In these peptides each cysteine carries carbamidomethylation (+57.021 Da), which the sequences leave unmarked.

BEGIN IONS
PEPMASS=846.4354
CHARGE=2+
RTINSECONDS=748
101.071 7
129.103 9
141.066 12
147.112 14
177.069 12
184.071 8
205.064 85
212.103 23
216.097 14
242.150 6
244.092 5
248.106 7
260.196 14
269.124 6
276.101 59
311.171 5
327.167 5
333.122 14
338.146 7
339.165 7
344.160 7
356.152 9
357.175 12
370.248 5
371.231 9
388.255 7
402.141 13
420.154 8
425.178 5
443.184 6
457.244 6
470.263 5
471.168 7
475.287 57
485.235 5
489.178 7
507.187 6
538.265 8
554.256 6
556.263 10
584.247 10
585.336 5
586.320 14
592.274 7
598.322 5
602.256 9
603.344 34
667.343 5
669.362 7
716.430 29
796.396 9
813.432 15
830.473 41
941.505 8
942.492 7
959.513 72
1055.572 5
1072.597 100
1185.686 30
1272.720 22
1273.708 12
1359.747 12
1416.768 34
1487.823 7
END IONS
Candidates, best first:
  M(ox)GAGSSIIENLQSQLK - 0.99
Calculated monoisotopic mass: 1690.8560 Da
Precursor error: +0.2 ppm
Matched intensity: 83%
Peak assignments: 1072.597 is y9; 205.064 is b2; 959.513 is y8; 276.101 is b3; 475.287 is y4; 830.473 is y7; 603.344 is y5; 1416.768 is y13; 1185.686 is y10; 716.430 is y6; 212.103 is b3-CH4SO; 1272.720 is y11; 333.122 is b4; 147.112 is y1; 260.196 is y2; 586.320 is y5-NH3; 216.097 is QS internal; 402.141 is b5-H2O; 177.069 is a2; 141.066 is b2-CH4SO; 1359.747 is y12; 357.175 is IEN internal; 371.231 is y3-NH3; 129.103 is y1-H2O; 602.256 is b7-H2O; 941.505 is y8-H2O; 420.154 is b5; 248.106 is a3; 489.178 is b6-H2O; 942.492 is y8-NH3; 388.255 is y3; 101.071 is imm. Q; 339.165 is IEN-H2O internal; 269.124 is b4-CH4SO; 242.150 is LQ internal; 507.187 is b6; 485.235 is ENLQ internal; 244.092 is EN internal; 585.336 is y5-H2O; 1055.572 is y9-NH3; 470.263 is IIEN internal

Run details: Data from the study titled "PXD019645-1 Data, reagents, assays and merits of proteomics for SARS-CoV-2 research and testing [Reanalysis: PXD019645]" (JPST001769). Proteolysis was carried out with trypsin. Instrument: Orbitrap Fusion Lumos.